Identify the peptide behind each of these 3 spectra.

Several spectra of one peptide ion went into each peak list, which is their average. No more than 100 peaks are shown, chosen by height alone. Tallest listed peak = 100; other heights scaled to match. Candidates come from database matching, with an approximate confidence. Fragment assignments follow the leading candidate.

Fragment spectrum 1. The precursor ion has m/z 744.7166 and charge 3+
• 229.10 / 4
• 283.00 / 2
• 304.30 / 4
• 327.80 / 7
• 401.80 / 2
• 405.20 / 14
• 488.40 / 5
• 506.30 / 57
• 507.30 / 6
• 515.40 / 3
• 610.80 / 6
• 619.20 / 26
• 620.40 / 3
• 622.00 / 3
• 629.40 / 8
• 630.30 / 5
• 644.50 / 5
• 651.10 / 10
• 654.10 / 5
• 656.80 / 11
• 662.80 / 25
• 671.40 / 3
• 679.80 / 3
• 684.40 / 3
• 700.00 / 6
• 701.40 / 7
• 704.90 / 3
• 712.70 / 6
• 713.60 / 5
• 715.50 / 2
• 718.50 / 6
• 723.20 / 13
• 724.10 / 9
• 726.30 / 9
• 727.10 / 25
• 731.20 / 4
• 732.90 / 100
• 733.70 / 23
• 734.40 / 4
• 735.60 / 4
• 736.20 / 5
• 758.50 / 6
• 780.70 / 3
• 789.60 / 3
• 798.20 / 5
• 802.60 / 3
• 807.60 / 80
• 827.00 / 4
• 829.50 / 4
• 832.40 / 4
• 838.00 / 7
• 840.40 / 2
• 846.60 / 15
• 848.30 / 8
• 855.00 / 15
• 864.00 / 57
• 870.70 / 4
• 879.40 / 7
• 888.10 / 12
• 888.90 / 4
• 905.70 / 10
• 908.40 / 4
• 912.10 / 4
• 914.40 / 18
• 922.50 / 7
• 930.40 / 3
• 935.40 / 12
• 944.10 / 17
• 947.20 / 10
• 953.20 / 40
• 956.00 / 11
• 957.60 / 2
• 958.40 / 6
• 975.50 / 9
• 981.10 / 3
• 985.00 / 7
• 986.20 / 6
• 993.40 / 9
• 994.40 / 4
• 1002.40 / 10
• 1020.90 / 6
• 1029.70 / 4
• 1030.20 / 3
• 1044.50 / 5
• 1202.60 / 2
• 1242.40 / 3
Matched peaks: 304.30: y2 +ER; 405.20: y3 +T; 506.30: y4 +T; 619.20: y5 +L; 846.60: y7 +NL; 975.50: y8 +E; 838.00: y15 2+; 953.20: y17 2+ +ET; 1002.40: y18 2+ +V; 229.10: b2 +DL; 807.60: b15 2+; 864.00: b16 2+ +L; 914.40: b17 2+ +T; 957.60: y8-H2O; 944.10: y17-H2O 2+; 855.00: b16-H2O 2+; 905.70: b17-H2O 2+; 956.00: b18-H2O 2+; 507.30: y4 iso1
Candidate: DLVETNNSLTAVENLLTTER
Estimated probability: 99%
Organism: Schizosaccharomyces pombe

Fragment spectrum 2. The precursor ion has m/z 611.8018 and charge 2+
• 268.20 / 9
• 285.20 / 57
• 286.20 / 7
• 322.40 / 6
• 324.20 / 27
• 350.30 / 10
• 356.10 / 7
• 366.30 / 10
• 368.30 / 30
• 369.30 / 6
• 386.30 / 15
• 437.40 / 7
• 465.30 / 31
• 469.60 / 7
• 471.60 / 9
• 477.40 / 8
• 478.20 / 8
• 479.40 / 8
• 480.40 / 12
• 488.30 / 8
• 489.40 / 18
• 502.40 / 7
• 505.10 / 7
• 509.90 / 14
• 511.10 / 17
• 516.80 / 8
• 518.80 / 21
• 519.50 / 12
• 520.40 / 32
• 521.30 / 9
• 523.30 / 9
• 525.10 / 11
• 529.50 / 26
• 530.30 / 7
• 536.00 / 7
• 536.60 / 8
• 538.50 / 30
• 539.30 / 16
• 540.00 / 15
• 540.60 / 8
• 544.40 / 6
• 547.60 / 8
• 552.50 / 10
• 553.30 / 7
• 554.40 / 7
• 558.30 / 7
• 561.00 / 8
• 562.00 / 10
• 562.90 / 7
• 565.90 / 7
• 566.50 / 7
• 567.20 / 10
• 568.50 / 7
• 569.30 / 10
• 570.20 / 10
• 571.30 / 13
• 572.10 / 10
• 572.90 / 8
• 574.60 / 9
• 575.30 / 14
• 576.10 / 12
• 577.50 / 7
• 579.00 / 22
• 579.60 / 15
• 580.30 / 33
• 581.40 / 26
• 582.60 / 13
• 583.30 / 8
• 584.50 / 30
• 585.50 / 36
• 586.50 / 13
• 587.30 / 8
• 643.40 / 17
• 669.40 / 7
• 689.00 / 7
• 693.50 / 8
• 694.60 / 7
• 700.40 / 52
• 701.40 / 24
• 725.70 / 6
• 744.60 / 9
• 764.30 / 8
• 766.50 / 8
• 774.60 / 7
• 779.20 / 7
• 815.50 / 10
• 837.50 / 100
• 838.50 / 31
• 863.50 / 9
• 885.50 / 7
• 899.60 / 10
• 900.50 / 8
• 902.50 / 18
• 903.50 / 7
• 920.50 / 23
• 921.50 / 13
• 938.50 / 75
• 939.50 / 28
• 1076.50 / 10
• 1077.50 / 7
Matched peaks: 489.40: y4; 643.40: y6 +GP; 322.40: y6 2+; 700.40: y7 +G; 837.50: y8 +H; 938.50: y9 +T; 538.50: y10 2+ +H; 285.20: b2 +FH; 386.30: b3 +T; 523.30: b4 +H; 580.30: b5 +G; 863.50: b8 +GPE; 1076.50: b10 +NV; 569.30: y5-NH3; 920.50: y9-H2O; 368.30: b3-H2O; 369.30: b3-H2O iso1; 701.40: y7 iso1; 838.50: y8 iso1; 939.50: y9 iso1; 1077.50: b10 iso1
Candidate: FHTHGGPENVK
Estimated probability: 99%
Organism: Schizosaccharomyces pombe

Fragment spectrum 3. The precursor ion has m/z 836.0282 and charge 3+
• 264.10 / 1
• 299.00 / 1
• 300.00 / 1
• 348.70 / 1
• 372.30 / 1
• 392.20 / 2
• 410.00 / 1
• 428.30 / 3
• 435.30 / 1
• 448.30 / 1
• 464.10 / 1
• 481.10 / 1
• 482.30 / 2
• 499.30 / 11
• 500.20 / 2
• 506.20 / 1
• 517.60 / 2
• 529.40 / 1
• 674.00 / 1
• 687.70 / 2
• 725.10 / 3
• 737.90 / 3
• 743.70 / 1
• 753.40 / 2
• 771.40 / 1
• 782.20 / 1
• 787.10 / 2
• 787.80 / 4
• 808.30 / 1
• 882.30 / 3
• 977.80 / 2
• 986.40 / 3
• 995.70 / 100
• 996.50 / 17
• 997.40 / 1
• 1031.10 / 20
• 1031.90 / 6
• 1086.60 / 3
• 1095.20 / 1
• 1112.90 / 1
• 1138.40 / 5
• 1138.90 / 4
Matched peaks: 737.90: y13 2+; 882.30: y16 2+ +TST; 995.70: y18 2+ +PE; 1031.10: y19 2+ +A; 687.70: y19 3+; 1138.40: y21 2+ +SQ; 986.40: y18-H2O 2+; 428.30: b4-H2O; 499.30: b5-H2O; 500.20: b5-H2O iso1
Candidate: ETSQAPETSTGAEEHQETTEESK
Estimated probability: 90%
Organism: Schizosaccharomyces pombe

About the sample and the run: The sample comes from Schizosaccharomyces pombe. Fragmented using CID. Fragment m/z values are accurate only to about 0.5.